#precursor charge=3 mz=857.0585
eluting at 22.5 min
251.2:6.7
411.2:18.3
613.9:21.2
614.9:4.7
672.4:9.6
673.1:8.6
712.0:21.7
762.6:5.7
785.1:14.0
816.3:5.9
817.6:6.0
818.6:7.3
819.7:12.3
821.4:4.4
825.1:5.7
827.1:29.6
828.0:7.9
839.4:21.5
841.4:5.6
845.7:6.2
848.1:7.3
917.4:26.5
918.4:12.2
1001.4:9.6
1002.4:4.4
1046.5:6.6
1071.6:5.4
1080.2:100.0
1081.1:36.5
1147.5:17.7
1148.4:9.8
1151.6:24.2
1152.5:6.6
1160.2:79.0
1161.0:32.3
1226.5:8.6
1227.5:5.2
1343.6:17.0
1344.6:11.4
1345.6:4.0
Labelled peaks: y7 at 917.4; y8 +E at 1046.5; y9 +T at 1147.5; y11 +PV at 1343.6; y11(2+) at 672.4; y13(2+) +PQ at 785.1; y18(2+) at 1080.2; y19(2+) +C[+57.0215] at 1160.2; y20(3+) +H at 819.7; b2 +LH at 251.2; b3 +C[+57.0215] at 411.2; b7 at 841.4; b8 +C[+57.0215] at 1001.4; b10 +PQ at 1226.5; b10(2+) at 613.9; b12(2+) +PV at 712.0; b13(2+) +T at 762.6; b14(2+) +E at 827.1; y7 iso1 at 918.4; b8 iso1 at 1002.4; y9 iso1 at 1148.4; b10 iso1 at 1227.5; y11 iso1 at 1344.6
Peptide candidates:
1. LHC[+57.0215]PPVHC[+57.0215]PQPVTEPQQC[+57.0215]C[+57.0215]PK: 0.90
Chemical formula: C108H169N33O32S4 | Theoretical neutral mass: 2568.1494 Da | Precursor error: +1.7 ppm | Cleavages seen: 9 of 20 | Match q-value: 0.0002 | Residues whose order the peaks leave open: P4-H7, P9-Q10, P11-V12, P15-K21

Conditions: The sample: run type: standard; material: synthetic tryptic peptide pool. Data were collected with CID fragmentation on Orbitrap Fusion ETD. The fragment scans are low resolution (about ±0.5 m/z). Material: synthetic peptides.